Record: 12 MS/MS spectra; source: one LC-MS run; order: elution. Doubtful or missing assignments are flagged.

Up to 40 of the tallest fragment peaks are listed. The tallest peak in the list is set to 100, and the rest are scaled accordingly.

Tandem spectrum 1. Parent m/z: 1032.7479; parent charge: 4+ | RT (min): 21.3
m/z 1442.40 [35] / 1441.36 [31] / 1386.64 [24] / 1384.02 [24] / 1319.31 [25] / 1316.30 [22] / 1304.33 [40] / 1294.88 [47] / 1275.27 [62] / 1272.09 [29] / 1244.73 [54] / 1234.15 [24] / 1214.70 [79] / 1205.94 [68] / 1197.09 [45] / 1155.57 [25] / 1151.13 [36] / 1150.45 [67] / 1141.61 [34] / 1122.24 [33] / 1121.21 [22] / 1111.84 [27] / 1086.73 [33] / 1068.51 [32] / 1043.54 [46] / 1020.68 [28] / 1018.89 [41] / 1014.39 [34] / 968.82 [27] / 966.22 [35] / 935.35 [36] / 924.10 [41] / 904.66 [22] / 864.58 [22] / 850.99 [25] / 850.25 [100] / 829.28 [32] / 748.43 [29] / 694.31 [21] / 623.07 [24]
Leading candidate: NLVTKSPEN(deam)TQSGALSQQSQAEQPQNDPENGVDSQLSAK isolated at M+2 (0.15); alternatively NLVTKSPENTQSGALSQQSQAEQPQNDPEN(deam)GVDSQLSAK isolated at M+2 (0.10); alternatively N(deam)LVTKSPENTQSGALSQQSQAEQPQNDPENGVDSQLSAK isolated at M+2 (0.10); alternatively NLVTKSPENTQSGALSQQSQAEQPQN(deam)DPENGVDSQLSAK isolated at M+2 (0.05)
Precursor neutral mass: 4126.962 Da (M+2 peak)
Fragment ions for the leading candidate: 623.07 = y12++ | 748.43 = y7+ | 850.25 = y16++ | 904.66 = y9+ | 1014.39 = y19++ | 1018.89 = y10+ | 1150.45 = b22++ | 1214.70 = b23++ | 1244.73 = y12+ | 1384.02 = b26++

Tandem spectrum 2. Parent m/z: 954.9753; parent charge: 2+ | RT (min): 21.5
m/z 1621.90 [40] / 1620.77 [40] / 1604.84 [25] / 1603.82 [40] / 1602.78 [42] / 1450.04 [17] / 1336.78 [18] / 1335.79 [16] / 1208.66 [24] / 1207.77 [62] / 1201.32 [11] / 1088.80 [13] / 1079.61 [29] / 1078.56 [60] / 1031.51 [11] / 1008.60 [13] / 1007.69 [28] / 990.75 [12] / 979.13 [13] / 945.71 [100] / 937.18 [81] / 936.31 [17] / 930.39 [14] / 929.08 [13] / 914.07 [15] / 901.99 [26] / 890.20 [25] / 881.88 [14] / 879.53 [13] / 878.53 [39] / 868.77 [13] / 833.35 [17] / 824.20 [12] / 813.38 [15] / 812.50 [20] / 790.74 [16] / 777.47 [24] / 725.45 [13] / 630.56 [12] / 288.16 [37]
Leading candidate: ENSQNKEAETFNLDIR isolated at M+1 (0.40); alternatively ENSQ(deam)NKEAETFNLDIR (0.25); alternatively EN(deam)SQNKEAETFNLDIR (0.20); alternatively ENSQN(deam)KEAETFNLDIR (0.15)
Protein: Putative p76 membrane protein (MHJ_0494, Q4A9J1)
Precursor neutral mass: 1907.936 Da (M+1 peak)
Fragment ions for the leading candidate: 288.16 = y2+ | 630.56 = y5+ | 725.45 = y12++ | 777.47 = y6+ | 812.50 = b7-H2O+ | 824.20 = y14-H2O++ | 878.53 = y7+ | 879.53 = y7+ 13C | 890.20 = y15++ | 945.71 = parent-H2O++ | 1007.69 = y8+ | 1008.60 = y8+ 13C | 1078.56 = y9+ | 1079.61 = y9+ 13C | 1207.77 = y10+ | 1208.66 = y10+ 13C | 1335.79 = y11+ | 1602.78 = b14-H2O+ | 1603.82 = b14-H2O+ 13C | 1620.77 = b14+ | 1621.90 = b14+ 13C

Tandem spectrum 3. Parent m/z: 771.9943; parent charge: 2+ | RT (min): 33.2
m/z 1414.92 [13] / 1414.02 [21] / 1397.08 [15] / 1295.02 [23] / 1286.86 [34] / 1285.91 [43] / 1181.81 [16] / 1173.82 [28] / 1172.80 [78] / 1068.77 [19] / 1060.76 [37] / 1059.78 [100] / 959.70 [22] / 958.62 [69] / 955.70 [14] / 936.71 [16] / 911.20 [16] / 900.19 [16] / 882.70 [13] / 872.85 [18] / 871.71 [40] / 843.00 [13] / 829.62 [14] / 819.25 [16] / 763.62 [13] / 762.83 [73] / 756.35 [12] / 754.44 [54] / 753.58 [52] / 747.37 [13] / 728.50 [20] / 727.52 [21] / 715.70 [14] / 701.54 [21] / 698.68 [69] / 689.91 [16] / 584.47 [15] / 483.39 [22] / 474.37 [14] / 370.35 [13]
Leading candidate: KQIITSGLNILLTK isolated at M+1 (0.99)
Elemental formula: C70H128N18O20
Protein: Small ribosomal subunit protein uS11 (rpsK, Q4AAG5)
Precursor neutral mass: 1541.974 Da (M+1 peak)
Order not fixed by the main ion series: G7-L8, T13-K14
Fragment ions: 370.35 = b3+ | 474.37 = y4+ | 483.39 = b4+ | 584.47 = b5+ | 698.68 = b13++ or y13-H2O++ | 701.54 = y6+ | 762.83 = parent-H2O++ | 871.71 = y8+ | 872.85 = y8+ 13C | 955.70 = b9+ | 958.62 = y9+ | 959.70 = y9+ 13C | 1059.78 = y10+ | 1060.76 = y10+ 13C | 1068.77 = b10+ | 1172.80 = y11+ | 1173.82 = y11+ 13C | 1181.81 = b11+ | 1285.91 = y12+ | 1286.86 = y12+ 13C | 1295.02 = b12+ | 1414.02 = y13+ | 1414.92 = y13+ 13C

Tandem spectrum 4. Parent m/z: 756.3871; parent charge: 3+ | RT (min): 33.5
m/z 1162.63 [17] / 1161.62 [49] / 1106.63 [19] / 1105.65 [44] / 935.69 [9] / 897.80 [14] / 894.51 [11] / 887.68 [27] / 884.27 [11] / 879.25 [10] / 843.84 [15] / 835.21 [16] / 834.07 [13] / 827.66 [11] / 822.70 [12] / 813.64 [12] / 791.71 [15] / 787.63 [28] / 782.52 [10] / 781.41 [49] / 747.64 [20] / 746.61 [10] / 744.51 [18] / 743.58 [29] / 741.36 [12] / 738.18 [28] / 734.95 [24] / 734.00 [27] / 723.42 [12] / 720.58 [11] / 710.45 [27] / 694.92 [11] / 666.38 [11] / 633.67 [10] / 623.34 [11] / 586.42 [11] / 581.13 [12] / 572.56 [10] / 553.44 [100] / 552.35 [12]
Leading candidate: SEEFSLKNPEPNIASATYLR isolated at M+1 (0.99)
Elemental formula: C100H156N26O34
Protein: tRNA(Met) cytidine acetate ligase (tmcAL, Q4AA71)
Precursor neutral mass: 2266.139 Da (M+1 peak)
Order not fixed by the main ion series: S1-F4, S5-L6, P9-E10, P11-N12, T17-R20
Fragment ions: 552.35 = y4+ | 553.44 = y10++ | 623.34 = y5+ | 666.38 = y12++ | 710.45 = y6+ | 723.42 = y13++ | 743.58 = b13++ | 781.41 = y7+ | 782.52 = y7+ 13C | 787.63 = y14++ | 822.70 = b15++ | 887.68 = y16++ | 894.51 = y8+ | 1105.65 = y10+ | 1106.63 = y10+ 13C | 1161.62 = b10+ | 1162.63 = b10+ 13C

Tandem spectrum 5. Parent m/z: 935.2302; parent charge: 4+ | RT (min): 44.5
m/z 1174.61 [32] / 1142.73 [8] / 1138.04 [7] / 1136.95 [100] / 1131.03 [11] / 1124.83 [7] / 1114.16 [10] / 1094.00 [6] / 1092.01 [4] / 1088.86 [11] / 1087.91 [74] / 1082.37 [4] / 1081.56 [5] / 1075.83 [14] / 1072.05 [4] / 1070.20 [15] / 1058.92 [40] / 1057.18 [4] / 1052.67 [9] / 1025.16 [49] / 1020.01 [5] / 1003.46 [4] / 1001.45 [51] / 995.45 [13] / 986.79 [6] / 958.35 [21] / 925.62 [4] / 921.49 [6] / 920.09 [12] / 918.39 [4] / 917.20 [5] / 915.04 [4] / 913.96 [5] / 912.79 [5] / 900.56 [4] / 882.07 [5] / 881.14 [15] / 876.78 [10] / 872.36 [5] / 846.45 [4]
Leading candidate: SQIFSTAEDNQTEVTISVVQGERQLAADNKMLGR isolated at M+2 (0.50); alternatively SQIFSTAEDNQTEVTISVVQGERQLAADN(deam)KMLGR isolated at M+1 (0.10)
Precursor neutral mass: 3736.892 Da (M+2 peak)
Fragment ions for the leading candidate: 920.09 = y25+++ | 958.35 = y26+++ or y9-NH3+ | 1001.45 = y27+++ | 1025.16 = y28+++ or b19++ | 1058.92 = y29+++ | 1087.91 = y30+++ or b30+++ | 1136.95 = y31+++ | 1174.61 = y32+++

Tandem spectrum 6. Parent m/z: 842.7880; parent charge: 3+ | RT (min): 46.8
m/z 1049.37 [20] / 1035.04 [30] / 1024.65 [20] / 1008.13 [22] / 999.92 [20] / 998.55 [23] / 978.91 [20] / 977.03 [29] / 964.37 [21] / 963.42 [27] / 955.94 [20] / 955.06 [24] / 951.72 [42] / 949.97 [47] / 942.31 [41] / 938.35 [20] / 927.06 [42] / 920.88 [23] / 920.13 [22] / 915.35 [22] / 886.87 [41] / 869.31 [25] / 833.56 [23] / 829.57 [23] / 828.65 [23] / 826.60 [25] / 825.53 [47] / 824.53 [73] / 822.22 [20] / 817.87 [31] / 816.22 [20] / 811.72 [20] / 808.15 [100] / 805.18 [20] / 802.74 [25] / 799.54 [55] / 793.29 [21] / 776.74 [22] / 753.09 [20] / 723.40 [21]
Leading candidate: AFEYLESAPARLTGYDITVPLAK isolated at M+1 (0.45)
Precursor neutral mass: 2525.342 Da (M+1 peak)
Fragment ions: 808.15 = y15++ | 886.87 = y17++ | 949.97 = b17++ | 951.72 = y18++ | 1008.13 = y19++

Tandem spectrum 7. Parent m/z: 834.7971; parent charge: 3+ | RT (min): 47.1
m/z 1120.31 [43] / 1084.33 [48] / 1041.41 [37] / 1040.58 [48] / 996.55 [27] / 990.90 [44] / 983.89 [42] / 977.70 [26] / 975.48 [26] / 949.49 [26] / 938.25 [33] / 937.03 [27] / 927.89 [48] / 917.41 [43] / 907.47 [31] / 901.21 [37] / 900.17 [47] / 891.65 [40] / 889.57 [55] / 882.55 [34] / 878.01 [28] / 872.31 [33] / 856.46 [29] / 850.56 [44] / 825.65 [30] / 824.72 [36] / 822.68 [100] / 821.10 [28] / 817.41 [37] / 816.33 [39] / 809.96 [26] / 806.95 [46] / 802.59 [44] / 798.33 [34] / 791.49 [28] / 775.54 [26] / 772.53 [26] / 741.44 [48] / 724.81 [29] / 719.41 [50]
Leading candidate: VYTSASKIPFVQSGFGIAILSTSK isolated at M+1 (0.90)
Elemental formula: C116H185N27O34
Protein: Small ribosomal subunit protein uS8 (rpsH, Q4AAF4)
Precursor neutral mass: 2501.369 Da (M+1 peak)
Order not fixed by the main ion series: V1-Y2, T3-A5, S6-I8, P9-F15, G16-I17, T22-K24
Fragment ions: 719.41 = y7+ | 806.95 = b15++ | 850.56 = b8+ | 889.57 = y9+ | 927.89 = b18++ | 990.90 = y19++ | 1040.58 = b20++ | 1084.33 = b21++ | 1120.31 = y22++

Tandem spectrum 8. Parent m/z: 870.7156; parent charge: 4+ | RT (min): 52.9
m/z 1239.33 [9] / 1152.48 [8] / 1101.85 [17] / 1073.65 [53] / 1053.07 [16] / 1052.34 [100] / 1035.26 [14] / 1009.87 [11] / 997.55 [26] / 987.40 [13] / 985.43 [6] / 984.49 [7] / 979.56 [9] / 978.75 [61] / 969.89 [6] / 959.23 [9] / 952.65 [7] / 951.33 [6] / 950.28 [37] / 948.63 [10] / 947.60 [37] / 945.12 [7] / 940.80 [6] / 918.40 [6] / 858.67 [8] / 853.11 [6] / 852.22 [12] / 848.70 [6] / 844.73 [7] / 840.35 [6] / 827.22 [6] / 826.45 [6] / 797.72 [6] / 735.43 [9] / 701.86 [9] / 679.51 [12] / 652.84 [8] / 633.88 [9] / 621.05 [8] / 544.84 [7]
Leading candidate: FLDIDGNLLSSTVFGPIDETNDIRLSKQEIK isolated at M+2 (0.65); alternatively FLDIDGN(deam)LLSSTVFGPIDETNDIRLSKQEIK isolated at M+1 (0.15); alternatively FLDIDGNLLSSTVFGPIDETN(deam)DIRLSKQEIK isolated at M+1 (0.05)
Protein: Pyruvate dehydrogenase E1 component subunit alpha (pdhA, Q4AAL8)
Precursor neutral mass: 3478.833 Da (M+2 peak)
Fragment ions for the leading candidate: 633.88 = y16+++ | 652.84 = y17+++ | 701.86 = y18+++ | 797.72 = y21+++ | 950.28 = y16++ | 959.23 = y26+++ | 978.75 = y17++ | 997.55 = y27+++ | 1035.26 = y28+++ | 1052.34 = y18++ | 1073.65 = b29+++ or y29+++ | 1101.85 = y19++ | 1239.33 = y22++ or b23++

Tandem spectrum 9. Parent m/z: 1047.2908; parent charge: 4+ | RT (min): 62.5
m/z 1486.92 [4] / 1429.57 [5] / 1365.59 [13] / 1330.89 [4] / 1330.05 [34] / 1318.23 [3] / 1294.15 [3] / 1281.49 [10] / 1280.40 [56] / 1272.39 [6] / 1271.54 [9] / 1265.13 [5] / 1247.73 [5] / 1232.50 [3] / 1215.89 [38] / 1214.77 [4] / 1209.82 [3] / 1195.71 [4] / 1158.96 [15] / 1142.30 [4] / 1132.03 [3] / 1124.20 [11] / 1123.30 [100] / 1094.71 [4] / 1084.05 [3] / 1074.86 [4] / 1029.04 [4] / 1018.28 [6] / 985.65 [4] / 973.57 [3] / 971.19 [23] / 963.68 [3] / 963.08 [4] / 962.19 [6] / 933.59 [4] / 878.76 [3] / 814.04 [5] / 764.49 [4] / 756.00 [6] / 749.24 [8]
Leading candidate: SKLEADTIDQLNQAVENAPLGLQSFYLDTERFGVFQ(deam)K (0.30); alternatively SKLEADTIDQLNQAVENAPLGLQ(deam)SFYLDTERFGVFQK (0.25); alternatively SKLEADTIDQLNQAVEN(deam)APLGLQSFYLDTERFGVFQK (0.20); alternatively SKLEADTIDQLNQAVENAPLGLQSFYLDTERFGVFQK isolated at M+1 (0.15)
Protein: Putative P216 surface protein (MHJ_0493, Q4A9J2)
Precursor neutral mass: 4185.134 Da
Fragment ions for the leading candidate: 764.49 = b14++ | 814.04 = b15++ | 933.59 = y15++ | 971.19 = b18++ | 973.57 = b9+ | 1123.30 = y19++ | 1158.96 = y20++ | 1214.77 = b11+ | 1215.89 = y21++ | 1271.54 = y22-H2O++ | 1280.40 = y22++ | 1330.05 = y23++ | 1365.59 = y24++ | 1486.92 = y26++

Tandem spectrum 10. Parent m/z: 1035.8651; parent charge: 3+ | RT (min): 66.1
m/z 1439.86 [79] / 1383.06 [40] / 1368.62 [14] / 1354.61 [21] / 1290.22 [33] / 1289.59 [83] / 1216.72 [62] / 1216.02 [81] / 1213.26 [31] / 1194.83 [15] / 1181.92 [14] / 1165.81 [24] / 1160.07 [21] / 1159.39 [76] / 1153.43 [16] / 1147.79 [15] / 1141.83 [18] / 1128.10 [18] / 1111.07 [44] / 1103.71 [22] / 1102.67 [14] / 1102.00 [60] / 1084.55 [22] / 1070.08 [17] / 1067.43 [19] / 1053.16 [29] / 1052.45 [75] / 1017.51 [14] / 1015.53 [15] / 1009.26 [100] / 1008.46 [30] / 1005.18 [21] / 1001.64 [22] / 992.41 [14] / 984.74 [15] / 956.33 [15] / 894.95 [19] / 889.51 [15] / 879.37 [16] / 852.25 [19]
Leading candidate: IINGEFLDVSPSEFAFIGSVDDLFKKES isolated at M+2 (0.50); alternatively IIN(deam)GEFLDVSPSEFAFIGSVDDLFKKES isolated at M+1 (0.35)
Protein: ATP synthase beta chain (atpD-1, Q4A9L0)
Precursor neutral mass: 3104.573 Da (M+2 peak)
Fragment ions for the leading candidate: 852.25 = y15++ | 1001.64 = b9+ | 1008.46 = y18++ | 1052.45 = y19++ | 1053.16 = b20-H2O++ | 1102.00 = y20++ | 1159.39 = y21++ | 1216.02 = y22++ | 1289.59 = y23++

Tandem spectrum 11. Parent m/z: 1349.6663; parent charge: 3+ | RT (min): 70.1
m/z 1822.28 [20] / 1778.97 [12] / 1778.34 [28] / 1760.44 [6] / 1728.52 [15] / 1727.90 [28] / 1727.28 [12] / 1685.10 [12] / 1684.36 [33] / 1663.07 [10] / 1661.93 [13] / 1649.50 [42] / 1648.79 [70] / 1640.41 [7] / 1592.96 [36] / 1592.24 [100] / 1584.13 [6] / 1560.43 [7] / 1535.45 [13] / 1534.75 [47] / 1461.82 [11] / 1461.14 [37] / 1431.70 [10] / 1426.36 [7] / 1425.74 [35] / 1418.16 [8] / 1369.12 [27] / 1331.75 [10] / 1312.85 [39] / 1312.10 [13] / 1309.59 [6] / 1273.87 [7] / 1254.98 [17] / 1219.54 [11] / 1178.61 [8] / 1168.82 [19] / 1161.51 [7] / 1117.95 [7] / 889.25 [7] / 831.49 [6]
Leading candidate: SSDNSTSAIDFAIIDATTTIEDDPEKELYN(deam)GLQTLTR isolated at M+1 (0.85)
Elemental formula: C172H273N43O69
Protein: High affinity transport system protein (MHP7448_0360, Q4A808)
Precursor neutral mass: 4045.977 Da (M+1 peak)
Order not fixed by the main ion series: S1-N4, T17-R37
Fragment ions: 1161.51 = y10-H2O+ | 1178.61 = b12-H2O+ | 1219.54 = y21++ | 1254.98 = y22++ | 1309.59 = b13+ | 1312.85 = y23++ | 1369.12 = y24++ | 1425.74 = y25++ | 1461.14 = y26++ | 1534.75 = y27++ | 1592.24 = y28++ | 1648.79 = y29++ | 1684.36 = y30++ | 1727.90 = y31++ | 1778.34 = y32++ | 1822.28 = y33++

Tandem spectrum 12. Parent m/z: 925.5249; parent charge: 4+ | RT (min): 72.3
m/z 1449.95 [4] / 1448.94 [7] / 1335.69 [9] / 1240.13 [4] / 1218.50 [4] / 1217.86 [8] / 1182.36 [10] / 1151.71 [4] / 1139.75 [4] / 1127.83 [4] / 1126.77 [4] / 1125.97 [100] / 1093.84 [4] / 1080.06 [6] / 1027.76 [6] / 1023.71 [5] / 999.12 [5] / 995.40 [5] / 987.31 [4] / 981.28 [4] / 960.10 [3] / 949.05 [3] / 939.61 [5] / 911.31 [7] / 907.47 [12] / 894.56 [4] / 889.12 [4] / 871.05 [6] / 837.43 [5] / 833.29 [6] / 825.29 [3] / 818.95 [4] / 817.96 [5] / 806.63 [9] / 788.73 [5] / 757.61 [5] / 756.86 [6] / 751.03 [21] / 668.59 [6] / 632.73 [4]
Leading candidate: VGMSQLFTTEGIAIPVSIIEVPENIVTKIITKEK isolated at M+1 (0.60)
Precursor neutral mass: 3698.070 Da (M+1 peak)
Fragment ions: 751.03 = y20+++ | 871.05 = y15++ | 1027.76 = y18++ | 1093.84 = b21++ | 1125.97 = y20++ | 1151.71 = b11+ | 1182.36 = y21++ | 1217.86 = y22++ | 1335.69 = b13+ | 1448.94 = b14+ | 1449.95 = b14+ 13C

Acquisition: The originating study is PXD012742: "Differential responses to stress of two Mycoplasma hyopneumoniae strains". Species listed for the study: Mesomycoplasma hyopneumoniae J and Mesomycoplasma hyopneumoniae 7448. The study compares proteome responses to heat and oxidative stress between a pathogenic (7448) and a non-pathogenic (J) strain of Mycoplasma hyopneumoniae. Cultures of each strain were grown under control or stress conditions, with biological replicates each analysed twice by LC-MS/MS. Sample details: strain: 7448; treatment: control (no stress). Digestion protease: trypsin. The measurements used LTQ Orbitrap Elite as the mass spectrometer and CID for fragmentation. MS2 resolution: low (0.5 m/z tolerance).